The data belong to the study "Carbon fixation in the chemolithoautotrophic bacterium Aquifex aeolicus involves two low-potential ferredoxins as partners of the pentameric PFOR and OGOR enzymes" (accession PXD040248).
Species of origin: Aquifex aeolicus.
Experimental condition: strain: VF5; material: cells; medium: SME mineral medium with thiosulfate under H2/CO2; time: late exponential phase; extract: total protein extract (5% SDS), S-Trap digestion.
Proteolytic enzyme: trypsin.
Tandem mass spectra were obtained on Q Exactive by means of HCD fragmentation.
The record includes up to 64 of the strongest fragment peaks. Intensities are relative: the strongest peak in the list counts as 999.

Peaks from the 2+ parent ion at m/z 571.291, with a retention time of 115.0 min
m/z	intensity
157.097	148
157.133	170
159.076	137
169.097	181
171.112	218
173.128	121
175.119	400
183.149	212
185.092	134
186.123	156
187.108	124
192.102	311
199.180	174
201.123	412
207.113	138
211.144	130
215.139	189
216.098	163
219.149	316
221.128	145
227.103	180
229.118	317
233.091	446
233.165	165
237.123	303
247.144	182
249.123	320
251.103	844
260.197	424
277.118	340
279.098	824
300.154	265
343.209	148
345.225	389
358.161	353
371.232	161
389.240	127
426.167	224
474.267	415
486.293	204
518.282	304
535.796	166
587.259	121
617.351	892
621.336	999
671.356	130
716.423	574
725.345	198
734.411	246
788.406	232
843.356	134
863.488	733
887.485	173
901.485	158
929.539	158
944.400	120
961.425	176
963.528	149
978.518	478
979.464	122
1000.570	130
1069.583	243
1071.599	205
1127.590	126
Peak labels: {"a2": 251.103, "y2": 260.197, "b2": 279.098, "VEE internal": 358.161, "y3-H2O": 371.232, "y3": 389.240, "b3": 426.167, "y4": 518.282, "y5": 617.351, "y6": 716.423, "y7": 863.488, "y8": 978.518}
Call: YDFVVEELK, 99%
Calculated mass: 1140.5703 Da
Explained intensity: 34%
Bonds covered: 7 of 8
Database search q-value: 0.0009
From protein: Deoxyribose-phosphate aldolase (deoC, O66540)
Position in protein: 101-109
Protein's organism: Aquifex aeolicus
Observed mass: 1140.567 Da
Order not fixed by the main ion series: L8-K9